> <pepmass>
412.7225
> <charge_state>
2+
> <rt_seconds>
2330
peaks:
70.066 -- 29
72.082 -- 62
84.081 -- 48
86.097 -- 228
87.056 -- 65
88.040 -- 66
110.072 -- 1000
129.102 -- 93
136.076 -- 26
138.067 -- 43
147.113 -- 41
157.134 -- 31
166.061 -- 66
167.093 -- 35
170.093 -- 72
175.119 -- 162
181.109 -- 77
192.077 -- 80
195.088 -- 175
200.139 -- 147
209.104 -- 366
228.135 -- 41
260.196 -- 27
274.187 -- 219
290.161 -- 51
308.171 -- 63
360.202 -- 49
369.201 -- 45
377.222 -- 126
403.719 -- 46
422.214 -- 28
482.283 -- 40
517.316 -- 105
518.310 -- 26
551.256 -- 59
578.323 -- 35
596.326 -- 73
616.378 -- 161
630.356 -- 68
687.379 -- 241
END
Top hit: HGLNEVR (confident)
Modifications: none | Elemental formula: C34H57N13O11 | Mass error: +0.5 ppm | Intensity explained: 61% | Backbone bonds with an ion: 6 of 6 | From protein: Aspartate carbamoyltransferase catalytic subunit (pyrB, P65617) | Location: 233-239 | Observed mass: 823.430 Da | Order taken from the database: none
Peak assignments: imm H at 110.072 | y6 at 687.379 | imm L/I at 86.097 | y2 at 274.187 | b2 at 195.088 | y1 at 175.119 | internal-LN-CO at 200.139 | y5 at 630.356 | imm N at 87.056 | b3 at 308.171 | imm V at 72.082 | b5 at 551.256 | b3-H2O at 290.161 | precursor-H2O(2+) at 403.719 | internal-LN at 228.135 | a2 at 167.093 | b4 at 422.214

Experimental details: Sample origin: Staphylococcus aureus. The sample: material: cytoplasmic proteins; method: label-free nanoLC-MS/MS. Proteins were subjected to digestion with trypsin.